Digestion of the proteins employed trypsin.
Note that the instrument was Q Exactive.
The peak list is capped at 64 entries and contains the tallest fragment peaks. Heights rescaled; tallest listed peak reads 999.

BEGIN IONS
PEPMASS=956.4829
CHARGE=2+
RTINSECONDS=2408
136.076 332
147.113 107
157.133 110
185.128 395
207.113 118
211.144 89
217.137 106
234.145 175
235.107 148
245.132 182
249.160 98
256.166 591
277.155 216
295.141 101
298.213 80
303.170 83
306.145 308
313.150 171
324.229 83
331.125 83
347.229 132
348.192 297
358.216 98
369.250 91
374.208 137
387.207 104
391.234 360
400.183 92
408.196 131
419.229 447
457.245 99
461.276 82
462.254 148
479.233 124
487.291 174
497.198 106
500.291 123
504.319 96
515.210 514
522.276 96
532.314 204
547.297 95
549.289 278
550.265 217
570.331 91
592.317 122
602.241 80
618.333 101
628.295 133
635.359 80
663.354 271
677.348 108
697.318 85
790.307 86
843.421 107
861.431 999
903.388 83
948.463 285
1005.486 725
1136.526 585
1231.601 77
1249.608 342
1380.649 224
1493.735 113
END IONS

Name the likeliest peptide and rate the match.
LAAYLMLMGSPSQSDISK
Conf.: 0.99

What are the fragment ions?
136.076: imm. Y
147.113: y1
157.133: a2
185.128: b2
207.113: int. AY-CO
217.137: int. LM-CO
234.145: y2
235.107: int. AY
245.132: int. LM
249.160: int. YL-CO
256.166: b3
277.155: int. YL
295.141: int. PSQ-H2O
306.145: int. AAY
313.150: int. PSQ
331.125: int. QSD
347.229: y3
348.192: int. AYL
358.216: int. LML
391.234: a4
400.183: int. SPSQ
408.196: int. YLM
419.229: b4
462.254: y4
479.233: int. AYLM
504.319: a5
515.210: int. PSQSD
532.314: b5
549.289: y5
628.295: int. PSQSDI
635.359: a6
663.354: b6
677.348: y6
843.421: y8-H2O
861.431: y8
948.463: y9
1005.486: y10
1136.526: y11
1231.601: y12-H2O
1249.608: y12
1380.649: y13
1493.735: y14

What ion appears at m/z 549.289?
The peak at m/z 549.289 is the ion y5, which here means the last 5 residues (SDISK), charge 1+.

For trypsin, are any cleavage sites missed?
The peptide contains none.

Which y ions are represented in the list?
y1, y2, y3, y4, y5, y6, y8, y9, y10, y11, y12, y13 and y14.